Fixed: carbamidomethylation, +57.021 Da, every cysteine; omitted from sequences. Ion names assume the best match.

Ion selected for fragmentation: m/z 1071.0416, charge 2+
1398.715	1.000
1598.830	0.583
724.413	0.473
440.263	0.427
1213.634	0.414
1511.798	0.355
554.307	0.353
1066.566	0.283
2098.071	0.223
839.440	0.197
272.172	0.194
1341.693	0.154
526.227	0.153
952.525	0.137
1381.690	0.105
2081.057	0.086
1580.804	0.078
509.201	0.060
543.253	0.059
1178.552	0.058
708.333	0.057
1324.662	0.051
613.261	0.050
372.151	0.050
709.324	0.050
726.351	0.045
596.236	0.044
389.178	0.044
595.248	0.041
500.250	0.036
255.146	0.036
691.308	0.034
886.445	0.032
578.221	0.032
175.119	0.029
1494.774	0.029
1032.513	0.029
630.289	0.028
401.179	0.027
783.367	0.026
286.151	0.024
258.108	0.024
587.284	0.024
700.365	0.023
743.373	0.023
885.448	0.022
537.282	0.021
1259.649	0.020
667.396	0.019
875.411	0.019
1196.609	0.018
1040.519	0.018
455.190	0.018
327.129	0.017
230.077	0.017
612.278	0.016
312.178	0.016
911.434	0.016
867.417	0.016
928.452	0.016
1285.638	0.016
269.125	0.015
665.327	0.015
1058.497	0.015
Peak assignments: none
Peptide: no reliable match
Observed mass: 2140.069 Da

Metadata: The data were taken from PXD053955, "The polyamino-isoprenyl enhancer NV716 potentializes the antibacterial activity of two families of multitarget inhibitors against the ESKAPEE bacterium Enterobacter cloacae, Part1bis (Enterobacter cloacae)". Material from Enterobacter cloacae was analysed. The study tests whether the membrane-permeabilizing enhancer NV716 lets oxadiazolone (OX) and cyclipostin/cyclophostin (CyC) inhibitors act on Enterobacter cloacae. It identifies their protein targets by click-chemistry activity-based protein profiling. Cultures were treated with alkyne probes iBPyneOX or CyC32yne plus NV716, or DMSO plus NV716 as the control. Biotin-clicked proteins were enriched on streptavidin and compared by label-free quantification. Sample conditions: strain: ATCC 23355; material: cell lysate; extract: streptavidin enrichment of click-labelled proteins. Digestion was done with trypsin. The mass spectrometer was Q Exactive Plus. The software merged each recognised isotope cluster into one peak at charge 1.